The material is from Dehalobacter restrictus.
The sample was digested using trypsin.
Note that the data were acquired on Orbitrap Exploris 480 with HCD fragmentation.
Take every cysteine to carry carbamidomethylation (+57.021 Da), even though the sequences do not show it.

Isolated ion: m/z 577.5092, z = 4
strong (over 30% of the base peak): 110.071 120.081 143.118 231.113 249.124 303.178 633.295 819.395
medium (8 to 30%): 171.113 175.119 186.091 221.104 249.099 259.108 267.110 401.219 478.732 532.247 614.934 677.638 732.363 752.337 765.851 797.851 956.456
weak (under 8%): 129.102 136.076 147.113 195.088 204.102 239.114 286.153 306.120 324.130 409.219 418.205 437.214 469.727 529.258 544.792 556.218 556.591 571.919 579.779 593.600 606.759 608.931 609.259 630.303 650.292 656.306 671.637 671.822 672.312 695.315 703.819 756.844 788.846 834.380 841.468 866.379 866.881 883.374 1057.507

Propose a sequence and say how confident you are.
{"EFGIEHGMM[Oxidation]TTTHSVTNDQR": "98%"}

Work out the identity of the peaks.
y2 303.178 | immonium H 110.071 | immonium F 120.081 | y7 819.395 | y5 633.295 | internal GI-CO 143.118 | a2 249.124 | y6 732.363 | b2-H2O 259.108 | internal EH 267.110 | y14++ 797.851 | y8++ 478.732 | internal EH-H2O 249.099 | y8 956.456 | b7-H2O 752.337 | y14-CH4SO++ 765.851 | y18+++ 677.638 | y4 532.247 | y1 175.119 | internal TH-H2O 221.104 | internal GI 171.113 | y11++ 630.303 | y9 1057.507 | internal TH 239.114 | y15++ isotope 866.881 | y8-H2O++ 469.727 | internal GIEH 437.214 | y12++ 703.819 | y10++ 579.779 | b8-H2O 883.374 | y14-H2O++ 788.846 | internal EHG 324.130 | y2-NH3 286.153 | y12-CH4SO++ 671.822 | y9++ 529.258 | y15++ 866.379 | b6-H2O 695.315 | internal EHG-H2O 306.120 | y3 418.205 | internal HG 195.088 | y15-CH4SO++ 834.380